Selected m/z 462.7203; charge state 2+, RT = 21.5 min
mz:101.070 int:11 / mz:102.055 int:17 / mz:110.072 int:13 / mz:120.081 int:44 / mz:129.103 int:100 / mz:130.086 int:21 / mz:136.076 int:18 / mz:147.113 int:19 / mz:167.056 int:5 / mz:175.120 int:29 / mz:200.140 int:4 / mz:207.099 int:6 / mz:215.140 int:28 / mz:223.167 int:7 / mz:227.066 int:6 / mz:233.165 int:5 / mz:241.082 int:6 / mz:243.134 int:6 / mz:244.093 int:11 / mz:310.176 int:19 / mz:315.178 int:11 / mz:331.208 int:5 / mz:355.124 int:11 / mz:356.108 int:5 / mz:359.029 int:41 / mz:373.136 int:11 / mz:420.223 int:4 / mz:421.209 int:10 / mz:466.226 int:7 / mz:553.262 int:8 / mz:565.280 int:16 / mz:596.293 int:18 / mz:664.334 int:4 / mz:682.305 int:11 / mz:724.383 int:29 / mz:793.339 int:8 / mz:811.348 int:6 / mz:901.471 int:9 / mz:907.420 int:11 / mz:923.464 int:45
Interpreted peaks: 101.07 [immonium Q], 102.06 [immonium E], 129.10 [y_1-H2O], 130.09 [y_1-NH3], 136.08 [immonium Y], 147.11 [y_1], 215.14 [a_2], 243.13 [b_2], 310.18 [y_2], 355.12 [int EDQ-H2O], 373.14 [int EDQ], 420.22 [y_3-H2O], 421.21 [y_3-NH3], 553.26 [y_4], 682.31 [y_5], 793.34 [y_6-H2O], 811.35 [y_6]
Potential peptides:
* LEEDQYK, 0.99
Calculated monoisotopic mass: 923.4236 Da
Explained intensity: 48%
Bond coverage: 5 of 6
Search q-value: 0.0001
From protein: PQQ-binding-like beta-propeller repeat protein (FUT82_05460, A0A0B7GUK1)
Position in protein: 249-255
Residues whose order the peaks leave open: D4-Q5

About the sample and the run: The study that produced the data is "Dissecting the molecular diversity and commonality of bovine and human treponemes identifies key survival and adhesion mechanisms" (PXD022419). Experimental condition: material: cell pellet. Proteins were proteolysed with trypsin. MS used: Q Exactive.